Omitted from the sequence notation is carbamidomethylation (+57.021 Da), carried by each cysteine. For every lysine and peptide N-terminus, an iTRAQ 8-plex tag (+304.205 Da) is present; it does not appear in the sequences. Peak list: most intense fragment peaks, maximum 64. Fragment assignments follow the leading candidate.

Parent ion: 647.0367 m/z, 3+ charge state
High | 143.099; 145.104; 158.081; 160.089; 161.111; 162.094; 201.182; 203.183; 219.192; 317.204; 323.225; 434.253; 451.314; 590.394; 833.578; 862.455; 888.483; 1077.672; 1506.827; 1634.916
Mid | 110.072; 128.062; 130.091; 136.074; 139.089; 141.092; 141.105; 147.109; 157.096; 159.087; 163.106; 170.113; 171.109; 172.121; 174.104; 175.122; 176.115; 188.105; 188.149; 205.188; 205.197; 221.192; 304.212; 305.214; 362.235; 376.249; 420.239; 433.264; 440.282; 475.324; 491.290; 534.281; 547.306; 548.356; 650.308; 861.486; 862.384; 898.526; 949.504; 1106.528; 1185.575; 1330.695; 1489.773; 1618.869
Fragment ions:
- y2++, 304.212
- b1+, 433.264
- y1+, 451.314
- b2+, 547.306
- y2-NH3+, 590.394
- y4+, 833.578
- b5+, 862.455
- y6+, 1077.672
- b7+, 1106.528
- y10+, 1506.827
Best candidate: QNSLDEDLIRK
Probability correct: 0.99
Not ruled out: n/a
Modifications: only the fixed ones; Bond coverage: 6 of 10; Order not shown by the fragments: S3-D5, E6-D7

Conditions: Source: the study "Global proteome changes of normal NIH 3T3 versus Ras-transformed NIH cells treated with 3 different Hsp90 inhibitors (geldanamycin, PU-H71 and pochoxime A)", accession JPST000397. Source species: Mus musculus. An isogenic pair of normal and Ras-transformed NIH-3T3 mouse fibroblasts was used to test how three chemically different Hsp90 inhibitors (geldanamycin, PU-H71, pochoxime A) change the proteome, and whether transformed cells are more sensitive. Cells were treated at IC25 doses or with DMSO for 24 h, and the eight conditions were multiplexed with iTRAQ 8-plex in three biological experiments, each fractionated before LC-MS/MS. Conditions of this sample: material: cultured fibroblast cells; time: 24 h treatment; medium: DMEM with 10% fetal bovine serum; mixed in run: normal NIH-3T3 and Ras-transformed NIH-3T3 cells treated with vehicle (DMSO), geldanamycin, PU-H71 or pochoxime A. Proteins were subjected to digestion with trypsin. Instrument for these spectra: TripleTOF 5600.